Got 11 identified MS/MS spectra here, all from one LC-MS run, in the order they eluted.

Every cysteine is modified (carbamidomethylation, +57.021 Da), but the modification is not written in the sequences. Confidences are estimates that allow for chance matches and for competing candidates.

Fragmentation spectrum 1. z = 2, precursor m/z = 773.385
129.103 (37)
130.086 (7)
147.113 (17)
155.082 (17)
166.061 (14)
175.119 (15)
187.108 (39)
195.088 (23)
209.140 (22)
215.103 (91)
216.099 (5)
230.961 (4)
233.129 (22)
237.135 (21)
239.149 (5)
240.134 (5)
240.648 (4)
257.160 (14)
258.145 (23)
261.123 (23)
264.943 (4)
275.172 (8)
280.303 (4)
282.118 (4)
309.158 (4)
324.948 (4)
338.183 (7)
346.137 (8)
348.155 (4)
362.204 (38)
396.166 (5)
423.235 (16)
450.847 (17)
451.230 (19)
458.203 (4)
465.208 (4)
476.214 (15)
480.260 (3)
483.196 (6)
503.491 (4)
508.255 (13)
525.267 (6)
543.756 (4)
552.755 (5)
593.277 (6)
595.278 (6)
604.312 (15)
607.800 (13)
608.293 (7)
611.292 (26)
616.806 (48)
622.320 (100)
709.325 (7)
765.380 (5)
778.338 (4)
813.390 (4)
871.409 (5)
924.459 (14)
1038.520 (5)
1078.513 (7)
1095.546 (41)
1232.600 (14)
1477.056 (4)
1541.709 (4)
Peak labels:
* 147.113 = y(1)+
* 275.172 = y(2)+
* 362.204 = y(3)+
* 525.267 = y(4)+
* 622.320 = y(5)+
* 1038.520 = y(9)+
* 1095.546 = y(10)+
* 1232.600 = y(11)+
* 616.806 = y(11)++
* 215.103 = b(2)+
* 451.230 = b(4)+
* 508.255 = b(5)+
* 595.278 = b(6)+
* 709.325 = b(7)+
* 924.459 = b(9)+
* 129.103 = y(1)-H2O+
* 130.086 = y(1)-NH3+
* 257.160 = y(2)-H2O+
* 258.145 = y(2)-NH3+
* 604.312 = y(5)-H2O+
* 1078.513 = y(10)-NH3+
* 607.800 = y(11)-H2O++
* 608.293 = y(11)-NH3++
* 778.338 = b(8)-H2O+
* 187.108 = a(2)+
* 423.235 = a(4)+
* 480.260 = a(5)+
* 195.088 = int. HG
* 209.140 = int. VH-CO
* 216.099 = int. SQ
* 233.129 = int. PY-CO
* 237.135 = int. VH
* 261.123 = int. PY
* 282.118 = int. HGS
* 346.137 = int. GSNS
* 348.155 = int. PYS
* 396.166 = int. HGSN
* 476.214 = int. PYSQ
Proposed peptide: AE(me)VHGSNSKPYSQK
Chance of being right: 0.90
Calculated monoisotopic mass: 1544.7583 Da | From protein: Large ribosomal subunit protein uL4 (rplD, P61070) | Taxon: Treponema denticola

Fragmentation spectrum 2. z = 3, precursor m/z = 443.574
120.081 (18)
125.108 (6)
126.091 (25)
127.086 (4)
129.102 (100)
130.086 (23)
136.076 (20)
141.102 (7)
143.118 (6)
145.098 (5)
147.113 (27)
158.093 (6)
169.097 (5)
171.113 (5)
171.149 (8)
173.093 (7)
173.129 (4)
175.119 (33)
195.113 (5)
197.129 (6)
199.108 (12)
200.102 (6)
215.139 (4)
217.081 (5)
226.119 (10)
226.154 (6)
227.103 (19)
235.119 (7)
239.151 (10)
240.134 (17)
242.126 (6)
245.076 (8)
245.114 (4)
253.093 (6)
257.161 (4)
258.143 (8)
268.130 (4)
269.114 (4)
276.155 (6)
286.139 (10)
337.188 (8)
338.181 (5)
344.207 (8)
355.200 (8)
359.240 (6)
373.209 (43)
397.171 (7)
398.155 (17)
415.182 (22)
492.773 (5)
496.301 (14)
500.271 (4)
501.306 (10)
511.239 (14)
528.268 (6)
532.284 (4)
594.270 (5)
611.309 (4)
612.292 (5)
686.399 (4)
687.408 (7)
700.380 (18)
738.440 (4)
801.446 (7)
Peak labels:
* 147.113 = y(1)+
* 276.155 = y(2)+
* 373.209 = y(3)+
* 501.306 = y(4)+
* 801.446 = y(7)+
* 171.113 = b(1)+
* 286.139 = b(2)+
* 415.182 = b(3)+
* 528.268 = b(4)+
* 129.102 = y(1)-H2O+
* 130.086 = y(1)-NH3+
* 355.200 = y(3)-H2O+
* 268.130 = b(2)-H2O+
* 269.114 = b(2)-NH3+
* 397.171 = b(3)-H2O+
* 398.155 = b(3)-NH3+
* 511.239 = b(4)-NH3+
* 611.309 = b(5)-H2O+
* 612.292 = b(5)-NH3+
* 143.118 = a(1)+
* 258.143 = a(2)+
* 500.271 = a(4)+
Proposed peptide: (ac)-KDEITAQKPEK
Chance of being right: 0.90
Calculated monoisotopic mass: 1327.6983 Da | From protein: Large ribosomal subunit protein uL2 (rplB, Q73PM9) | Taxon: Treponema denticola

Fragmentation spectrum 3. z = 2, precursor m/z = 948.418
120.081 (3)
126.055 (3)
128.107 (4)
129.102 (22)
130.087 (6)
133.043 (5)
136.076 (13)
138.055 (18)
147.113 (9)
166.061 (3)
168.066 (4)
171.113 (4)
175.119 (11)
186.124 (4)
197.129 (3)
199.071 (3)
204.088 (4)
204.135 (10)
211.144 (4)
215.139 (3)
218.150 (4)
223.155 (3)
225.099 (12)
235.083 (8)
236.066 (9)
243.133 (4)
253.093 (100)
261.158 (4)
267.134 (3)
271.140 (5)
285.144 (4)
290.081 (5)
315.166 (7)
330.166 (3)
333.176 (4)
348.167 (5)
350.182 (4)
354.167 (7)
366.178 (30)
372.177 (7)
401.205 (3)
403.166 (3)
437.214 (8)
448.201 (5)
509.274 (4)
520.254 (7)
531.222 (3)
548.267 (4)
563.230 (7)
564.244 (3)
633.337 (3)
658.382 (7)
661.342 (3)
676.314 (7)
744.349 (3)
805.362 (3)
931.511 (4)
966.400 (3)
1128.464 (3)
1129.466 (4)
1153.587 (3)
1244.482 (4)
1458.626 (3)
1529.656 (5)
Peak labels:
* 147.113 = y(1)+
* 204.135 = y(2)+
* 333.176 = y(3)+
* 448.201 = y(4)+
* 563.230 = y(5)+
* 676.314 = y(6)+
* 805.362 = y(7)+
* 1128.464 = y(9)+
* 253.093 = b(2)+
* 366.178 = b(3)+
* 437.214 = b(4)+
* 129.102 = y(1)-H2O+
* 130.087 = y(1)-NH3+
* 186.124 = y(2)-H2O+
* 315.166 = y(3)-H2O+
* 235.083 = b(2)-H2O+
* 348.167 = b(3)-H2O+
* 520.254 = b(5)-H2O+
* 633.337 = b(6)-H2O+
* 225.099 = a(2)+
* 197.129 = int. TI-H2O
* 215.139 = int. TI
* 243.133 = int. EL
* 290.081 = int. CE
* 330.166 = int. TID
* 401.205 = int. ATID
* 403.166 = int. CEL
* 133.043 = C(cam) immonium
* 136.076 = Y immonium
* 1129.466 = y(9)+ M+1
Proposed peptide: DHIATIDYCELDDEGK as its M+2 isotope
Chance of being right: 0.99
Calculated monoisotopic mass: 1892.8098 Da | From protein: Trigger factor (tig, Q73M39) | Taxon: Treponema denticola

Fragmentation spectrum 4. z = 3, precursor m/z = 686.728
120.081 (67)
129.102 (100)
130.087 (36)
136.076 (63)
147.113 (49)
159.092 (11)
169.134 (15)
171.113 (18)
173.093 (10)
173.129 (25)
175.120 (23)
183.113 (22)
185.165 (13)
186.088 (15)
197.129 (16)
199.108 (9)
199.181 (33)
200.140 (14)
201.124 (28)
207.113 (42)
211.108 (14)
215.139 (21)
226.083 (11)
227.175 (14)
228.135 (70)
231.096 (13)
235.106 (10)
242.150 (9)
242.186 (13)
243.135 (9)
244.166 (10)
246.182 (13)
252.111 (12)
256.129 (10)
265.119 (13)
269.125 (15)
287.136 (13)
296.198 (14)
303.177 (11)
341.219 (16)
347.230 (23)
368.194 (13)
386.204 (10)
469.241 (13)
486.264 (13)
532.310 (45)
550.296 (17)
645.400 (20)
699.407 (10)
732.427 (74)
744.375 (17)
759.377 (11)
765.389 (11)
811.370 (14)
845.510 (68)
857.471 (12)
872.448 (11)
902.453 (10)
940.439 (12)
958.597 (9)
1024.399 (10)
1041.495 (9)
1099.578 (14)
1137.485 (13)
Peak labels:
* 147.113 = y(1)+
* 246.182 = y(2)+
* 347.230 = y(3)+
* 532.310 = y(5)+
* 645.400 = y(6)+
* 732.427 = y(7)+
* 845.510 = y(8)+
* 958.597 = y(9)+
* 228.135 = b(2)+
* 341.219 = b(3)+
* 699.407 = b(6)+
* 857.471 = b(8)+
* 486.264 = b(9)++
* 1099.578 = b(10)+
* 550.296 = b(10)++
* 129.102 = y(1)-H2O+
* 130.087 = y(1)-NH3+
* 211.108 = b(2)-NH3+
* 200.140 = a(2)+
* 269.125 = int. GQT-H2O
* 287.136 = int. GQT
* 386.204 = int. SLGQ
Proposed peptide: LNLKTETGNQIISLGQTVK as its M+1 isotope
Chance of being right: 0.99
Calculated monoisotopic mass: 2056.1528 Da | From protein: HTH cro/C1-type domain-containing protein (TDE_2608, Q73JG7) | Taxon: Treponema denticola

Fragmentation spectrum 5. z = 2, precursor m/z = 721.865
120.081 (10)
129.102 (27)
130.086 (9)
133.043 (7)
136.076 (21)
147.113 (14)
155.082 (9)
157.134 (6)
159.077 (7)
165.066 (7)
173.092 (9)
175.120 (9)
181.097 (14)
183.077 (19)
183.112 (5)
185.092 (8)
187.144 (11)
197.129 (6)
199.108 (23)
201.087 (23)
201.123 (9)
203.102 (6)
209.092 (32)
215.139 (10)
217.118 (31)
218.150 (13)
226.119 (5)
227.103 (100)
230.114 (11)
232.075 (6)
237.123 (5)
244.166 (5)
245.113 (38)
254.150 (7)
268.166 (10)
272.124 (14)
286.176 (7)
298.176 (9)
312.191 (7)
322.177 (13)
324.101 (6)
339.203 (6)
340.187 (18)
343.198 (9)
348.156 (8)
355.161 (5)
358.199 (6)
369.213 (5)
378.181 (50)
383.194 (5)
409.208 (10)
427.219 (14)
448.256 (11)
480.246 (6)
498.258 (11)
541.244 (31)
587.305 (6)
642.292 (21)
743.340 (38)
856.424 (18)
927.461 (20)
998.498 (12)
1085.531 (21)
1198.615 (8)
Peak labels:
* 147.113 = y(1)+
* 218.150 = y(2)+
* 378.181 = y(3)+
* 541.244 = y(4)+
* 642.292 = y(5)+
* 743.340 = y(6)+
* 856.424 = y(7)+
* 927.461 = y(8)+
* 998.498 = y(9)+
* 1085.531 = y(10)+
* 1198.615 = y(11)+
* 245.113 = b(2)+
* 358.199 = b(3)+
* 587.305 = b(6)+
* 129.102 = y(1)-H2O+
* 130.086 = y(1)-NH3+
* 201.123 = y(2)-NH3+
* 227.103 = b(2)-H2O+
* 340.187 = b(3)-H2O+
* 427.219 = b(4)-H2O+
* 498.258 = b(5)-H2O+
* 217.118 = a(2)+
* 159.077 = int. SA
* 185.092 = int. TT-H2O
* 187.144 = int. TL-CO
* 197.129 = int. TL-H2O
* 203.102 = int. TT
* 215.139 = int. TL
* 230.114 = int. SAA
* 232.075 = int. CA
* 268.166 = int. AIT-H2O
* 286.176 = int. AIT
* 324.101 = int. YC
* 343.198 = int. LSAA
* 133.043 = C(cam) immonium
* 136.076 = Y immonium
Proposed peptide: (ac)-TTLSAAITTYCAK
Chance of being right: 0.85
Calculated monoisotopic mass: 1441.7123 Da | From protein: Elongation factor Tu (tuf, Q73PN3) | Taxon: Treponema denticola

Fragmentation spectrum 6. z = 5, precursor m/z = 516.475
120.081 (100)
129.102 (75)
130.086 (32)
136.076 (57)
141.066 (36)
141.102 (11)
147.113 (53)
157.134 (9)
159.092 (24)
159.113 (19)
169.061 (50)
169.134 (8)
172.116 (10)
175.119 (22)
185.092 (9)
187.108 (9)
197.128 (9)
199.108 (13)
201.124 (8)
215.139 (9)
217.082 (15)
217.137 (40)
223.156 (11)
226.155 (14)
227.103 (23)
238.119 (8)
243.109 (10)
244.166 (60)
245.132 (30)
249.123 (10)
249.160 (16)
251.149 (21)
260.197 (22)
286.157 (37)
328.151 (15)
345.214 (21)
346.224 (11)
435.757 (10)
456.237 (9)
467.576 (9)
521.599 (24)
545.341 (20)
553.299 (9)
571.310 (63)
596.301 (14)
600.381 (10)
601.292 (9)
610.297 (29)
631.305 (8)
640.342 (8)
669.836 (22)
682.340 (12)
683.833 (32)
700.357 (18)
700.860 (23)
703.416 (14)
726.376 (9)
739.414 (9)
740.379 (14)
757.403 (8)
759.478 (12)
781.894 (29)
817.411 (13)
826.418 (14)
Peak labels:
* 147.113 = y(1)+
* 244.166 = y(2)+
* 345.214 = y(3)+
* 571.310 = y(5)+
* 286.157 = y(5)++
* 700.357 = y(6)+
* 245.132 = b(2)+
* 610.297 = b(10)++
* 683.833 = b(11)++
* 740.379 = b(12)++
* 826.418 = b(14)++
* 129.102 = y(1)-H2O+
* 130.086 = y(1)-NH3+
* 226.155 = y(2)-H2O+
* 553.299 = y(5)-H2O+
* 682.340 = y(6)-H2O+
* 739.414 = y(13)-H2O++
* 601.292 = b(10)-H2O++
* 781.894 = b(13)-H2O++
* 817.411 = b(14)-H2O++
* 217.137 = a(2)+
* 197.128 = int. IT-H2O
* 199.108 = int. TP
* 215.139 = int. IT
* 227.103 = int. EP
* 328.151 = int. PET
* 120.081 = F immonium
Proposed peptide: MLVKEEHQSHFITAILEPETPK as its M+1 isotope
Chance of being right: 0.90
Calculated monoisotopic mass: 2576.3309 Da | From protein: Bifunctional 2-aminoethylphosphonate cytidylyltransferase/aminotransferase (pntC, Q73MU2) | Taxon: Treponema denticola

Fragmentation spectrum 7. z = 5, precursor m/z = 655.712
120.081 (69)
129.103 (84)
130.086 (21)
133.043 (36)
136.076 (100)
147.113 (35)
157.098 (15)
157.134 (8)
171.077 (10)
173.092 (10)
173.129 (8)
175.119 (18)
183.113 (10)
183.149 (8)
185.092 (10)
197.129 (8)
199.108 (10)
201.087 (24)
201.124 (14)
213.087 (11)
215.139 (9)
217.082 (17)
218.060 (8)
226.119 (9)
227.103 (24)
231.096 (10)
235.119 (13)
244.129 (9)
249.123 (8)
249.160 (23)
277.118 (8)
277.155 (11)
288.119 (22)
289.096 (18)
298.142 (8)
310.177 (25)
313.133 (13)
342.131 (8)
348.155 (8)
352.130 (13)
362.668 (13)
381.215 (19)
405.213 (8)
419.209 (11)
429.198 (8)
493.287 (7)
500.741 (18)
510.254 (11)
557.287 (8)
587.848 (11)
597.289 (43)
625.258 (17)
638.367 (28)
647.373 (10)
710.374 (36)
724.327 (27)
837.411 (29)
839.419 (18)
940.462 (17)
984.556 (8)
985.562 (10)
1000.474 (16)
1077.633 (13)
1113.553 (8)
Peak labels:
* 147.113 = y(1)+
* 310.177 = y(2)+
* 381.215 = y(3)+
* 510.254 = y(4)+
* 597.289 = y(5)+
* 710.374 = y(6)+
* 839.419 = y(7)+
* 940.462 = y(8)+
* 244.129 = b(2)+
* 625.258 = b(5)+
* 313.133 = b(5)++
* 724.327 = b(6)+
* 362.668 = b(6)++
* 837.411 = b(7)+
* 419.209 = b(7)++
* 1000.474 = b(8)+
* 500.741 = b(8)++
* 1113.553 = b(9)+
* 557.287 = b(9)++
* 129.103 = y(1)-H2O+
* 130.086 = y(1)-NH3+
* 226.119 = b(2)-H2O+
* 227.103 = b(2)-NH3+
* 173.092 = int. EA-CO
* 173.129 = int. IS-CO
* 183.113 = int. IS-H2O
* 201.087 = int. EA
* 201.124 = int. IS
* 213.087 = int. TE-H2O
* 217.082 = int. SE
* 231.096 = int. TE
* 249.123 = int. FE-CO
* 249.160 = int. IY-CO
* 277.118 = int. FE
* 277.155 = int. IY
* 288.119 = int. SEA
* 348.155 = int. FEA
* 405.213 = int. KFE
* 120.081 = F immonium
* 133.043 = C(cam) immonium
* 136.076 = Y immonium
Proposed peptide: KDEHDVIYLNENDKFEALCTEISEAYK as its M+1 isotope
Chance of being right: 0.95
Calculated monoisotopic mass: 3272.5183 Da | From protein: Protein translocase subunit SecA (secA, Q73LG6) | Taxon: Treponema denticola

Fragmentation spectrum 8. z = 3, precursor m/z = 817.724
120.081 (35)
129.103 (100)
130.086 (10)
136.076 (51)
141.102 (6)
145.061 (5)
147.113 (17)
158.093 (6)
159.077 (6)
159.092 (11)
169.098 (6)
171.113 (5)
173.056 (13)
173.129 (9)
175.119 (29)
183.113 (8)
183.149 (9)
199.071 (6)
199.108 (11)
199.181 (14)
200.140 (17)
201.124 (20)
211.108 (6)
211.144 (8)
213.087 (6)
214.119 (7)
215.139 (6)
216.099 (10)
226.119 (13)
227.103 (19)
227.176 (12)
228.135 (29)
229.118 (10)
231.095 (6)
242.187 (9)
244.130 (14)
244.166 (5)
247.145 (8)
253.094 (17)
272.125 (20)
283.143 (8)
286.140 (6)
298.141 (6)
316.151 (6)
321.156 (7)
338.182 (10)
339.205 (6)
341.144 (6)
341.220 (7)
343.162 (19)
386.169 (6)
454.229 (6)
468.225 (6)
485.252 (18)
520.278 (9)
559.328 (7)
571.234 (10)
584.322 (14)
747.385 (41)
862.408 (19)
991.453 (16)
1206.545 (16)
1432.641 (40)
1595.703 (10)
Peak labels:
* 175.119 = y(1)+
* 338.182 = y(2)+
* 485.252 = y(3)+
* 584.322 = y(4)+
* 747.385 = y(5)+
* 862.408 = y(6)+
* 991.453 = y(7)+
* 1206.545 = y(9)+
* 1432.641 = y(11)+
* 1595.703 = y(12)+
* 173.056 = b(2)+
* 272.125 = b(3)+
* 386.169 = b(4)+
* 158.093 = y(1)-NH3+
* 321.156 = y(2)-NH3+
* 468.225 = y(3)-NH3+
* 145.061 = a(2)+
* 244.130 = a(3)+
* 199.108 = int. PE-CO
* 200.140 = int. NL-CO
* 201.124 = int. LD-CO
* 214.119 = int. VN
* 216.099 = int. SQ
* 227.103 = int. PE
* 228.135 = int. NL
* 229.118 = int. LD
* 242.187 = int. IK
* 247.145 = int. VF
* 343.162 = int. NLD
* 520.278 = int. DIKY
* 571.234 = int. PESQE
* 120.081 = F immonium
* 136.076 = Y immonium
Proposed peptide: DGVNLDIKYPESQEDYVFYR as its M+1 isotope
Chance of being right: 0.99
Calculated monoisotopic mass: 2449.1438 Da | From protein: GH29D-like beta-sandwich domain-containing protein (TDE_1546, Q73MG2) | Taxon: Treponema denticola

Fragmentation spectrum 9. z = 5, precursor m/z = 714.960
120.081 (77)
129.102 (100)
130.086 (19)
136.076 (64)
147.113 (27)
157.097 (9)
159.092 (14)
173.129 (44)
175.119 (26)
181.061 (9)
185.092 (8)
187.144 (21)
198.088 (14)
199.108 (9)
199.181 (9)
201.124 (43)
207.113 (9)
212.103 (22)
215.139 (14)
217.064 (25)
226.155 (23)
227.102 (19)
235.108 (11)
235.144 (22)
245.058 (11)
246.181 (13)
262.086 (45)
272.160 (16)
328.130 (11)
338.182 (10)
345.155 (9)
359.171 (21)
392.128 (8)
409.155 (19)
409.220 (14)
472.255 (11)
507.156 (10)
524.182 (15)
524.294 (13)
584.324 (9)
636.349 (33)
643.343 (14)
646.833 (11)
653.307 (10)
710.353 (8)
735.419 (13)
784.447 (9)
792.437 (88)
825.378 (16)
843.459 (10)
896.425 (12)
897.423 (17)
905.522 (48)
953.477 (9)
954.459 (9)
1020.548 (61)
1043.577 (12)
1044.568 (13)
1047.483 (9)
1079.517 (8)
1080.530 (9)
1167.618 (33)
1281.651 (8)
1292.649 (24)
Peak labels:
* 147.113 = y(1)+
* 246.181 = y(2)+
* 524.294 = y(4)+
* 710.353 = y(6)+
* 825.378 = y(7)+
* 953.477 = y(8)+
* 1292.649 = y(11)+
* 646.833 = y(11)++
* 1079.517 = y(19)++
* 201.124 = b(2)+
* 784.447 = b(7)+
* 129.102 = y(1)-H2O+
* 130.086 = y(1)-NH3+
* 173.129 = a(2)+
* 359.171 = int. PNF
* 472.255 = int. PNFL
* 584.324 = int. PKPNF
* 120.081 = F immonium
* 159.092 = W immonium
Proposed peptide: ISPKPNFLIDTWHLGEDENAPELKDADMFVK as its M+1 isotope
Chance of being right: 0.90
Calculated monoisotopic mass: 3568.7548 Da | From protein: Conserved domain protein (TDE_0571, Q73Q72) | Taxon: Treponema denticola

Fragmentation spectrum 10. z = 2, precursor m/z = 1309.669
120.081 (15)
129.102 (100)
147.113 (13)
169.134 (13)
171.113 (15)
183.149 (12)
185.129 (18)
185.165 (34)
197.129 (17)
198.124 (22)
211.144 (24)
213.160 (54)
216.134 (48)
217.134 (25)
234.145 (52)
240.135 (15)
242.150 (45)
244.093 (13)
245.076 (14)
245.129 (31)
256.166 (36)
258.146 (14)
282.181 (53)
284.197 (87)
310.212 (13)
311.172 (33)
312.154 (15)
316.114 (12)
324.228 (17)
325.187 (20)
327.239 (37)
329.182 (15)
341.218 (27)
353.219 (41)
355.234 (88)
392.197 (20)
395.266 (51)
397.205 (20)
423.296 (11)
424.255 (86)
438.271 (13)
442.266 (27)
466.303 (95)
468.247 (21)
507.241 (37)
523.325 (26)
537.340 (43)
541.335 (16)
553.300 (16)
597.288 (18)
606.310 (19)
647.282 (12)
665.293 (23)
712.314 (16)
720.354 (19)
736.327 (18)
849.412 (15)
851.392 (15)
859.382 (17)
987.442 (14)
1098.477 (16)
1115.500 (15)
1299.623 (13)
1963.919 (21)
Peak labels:
* 147.113 = y(1)+
* 234.145 = y(2)+
* 397.205 = y(3)+
* 468.247 = y(4)+
* 597.288 = y(5)+
* 712.314 = y(6)+
* 859.382 = y(7)+
* 987.442 = y(8)+
* 1115.500 = y(9)+
* 1299.623 = y(11)+
* 1963.919 = y(17)+
* 213.160 = b(2)+
* 284.197 = b(3)+
* 355.234 = b(4)+
* 541.335 = b(6)+
* 129.102 = y(1)-H2O+
* 216.134 = y(2)-H2O+
* 1098.477 = y(9)-NH3+
* 851.392 = y(15)-H2O++
* 523.325 = b(6)-H2O+
* 185.165 = a(2)+
* 327.239 = a(4)+
* 240.135 = int. AVS-H2O
* 242.150 = int. AAV
* 244.093 = int. GDA
* 256.166 = int. IAA
* 258.146 = int. AVS
* 316.114 = int. DEA
* 329.182 = int. AAVS
* 392.197 = int. PFF
* 665.293 = int. PFFTGD
* 120.081 = F immonium
Proposed peptide: VIAAVSLPFFTGDAIQQFDEAYSK as its M+1 isotope
Chance of being right: 0.95
Lower-ranked matches: VIAASVLPFFTGDAIQQFDEAYSK as its M+1 isotope [0.05]
Two adjacent residues could be the other way round.
Calculated monoisotopic mass: 2616.3112 Da | From protein: ribose-phosphate diphosphokinase (prs, Q73J53) | Taxon: Treponema denticola

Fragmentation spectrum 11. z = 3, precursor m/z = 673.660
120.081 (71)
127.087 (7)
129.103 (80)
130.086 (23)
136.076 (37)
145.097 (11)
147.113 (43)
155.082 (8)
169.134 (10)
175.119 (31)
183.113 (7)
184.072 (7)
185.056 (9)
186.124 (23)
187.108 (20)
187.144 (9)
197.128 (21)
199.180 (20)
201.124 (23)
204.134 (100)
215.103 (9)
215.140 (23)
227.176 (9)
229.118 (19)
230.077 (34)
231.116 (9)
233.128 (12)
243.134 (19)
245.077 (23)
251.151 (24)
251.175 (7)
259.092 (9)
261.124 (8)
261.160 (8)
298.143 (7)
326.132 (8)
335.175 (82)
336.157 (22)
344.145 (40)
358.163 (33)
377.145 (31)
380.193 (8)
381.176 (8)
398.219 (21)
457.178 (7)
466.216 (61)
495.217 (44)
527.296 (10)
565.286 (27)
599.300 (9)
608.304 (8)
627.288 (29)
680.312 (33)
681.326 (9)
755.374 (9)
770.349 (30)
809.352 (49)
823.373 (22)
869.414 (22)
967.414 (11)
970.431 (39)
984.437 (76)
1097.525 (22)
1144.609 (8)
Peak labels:
* 147.113 = y(1)+
* 204.134 = y(2)+
* 335.175 = y(3)+
* 466.216 = y(4)+
* 565.286 = y(5)+
* 680.312 = y(6)+
* 809.352 = y(7)+
* 230.077 = b(2)+
* 377.145 = b(3)+
* 627.288 = b(5)+
* 770.349 = b(6)+
* 869.414 = b(7)+
* 984.437 = b(8)+
* 1097.525 = b(9)+
* 129.103 = y(1)-H2O+
* 130.086 = y(1)-NH3+
* 186.124 = y(2)-H2O+
* 187.108 = y(2)-NH3+
* 967.414 = b(8)-NH3+
* 199.180 = int. II-CO
* 201.124 = int. DI-CO
* 215.103 = int. VD
* 215.140 = int. E(me)V-CO
* 227.176 = int. II
* 229.118 = int. DI
* 231.116 = int. VM
* 243.134 = int. E(me)V
* 245.077 = int. ED
* 251.151 = int. LH
* 261.160 = int. FL
* 326.132 = int. EDV-H2O
* 344.145 = int. EDV
* 358.163 = int. E(me)VD
* 380.193 = int. HE(me)V
* 398.219 = int. FLH
* 495.217 = int. HE(me)VD
* 120.081 = F immonium
Proposed peptide: NDFLHE(me)VDIIEDVMMGK
Chance of being right: 0.90
Calculated monoisotopic mass: 2017.9489 Da | From protein: Phenylalanine--tRNA ligase beta subunit (pheT, Q73LD8) | Taxon: Treponema denticola

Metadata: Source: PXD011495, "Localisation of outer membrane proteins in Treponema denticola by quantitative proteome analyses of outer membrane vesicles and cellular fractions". Sample: Treponema denticola ATCC 35405. SDS-PAGE for 6 min, in-gel trypsin digestion, Orbitrap (Q Exactive) LC-MS/MS, label-free quantification with MaxQuant. Experimental condition: strain: ATCC 35405. The digesting enzyme was trypsin. Instrument: Q Exactive (fragmentation by HCD).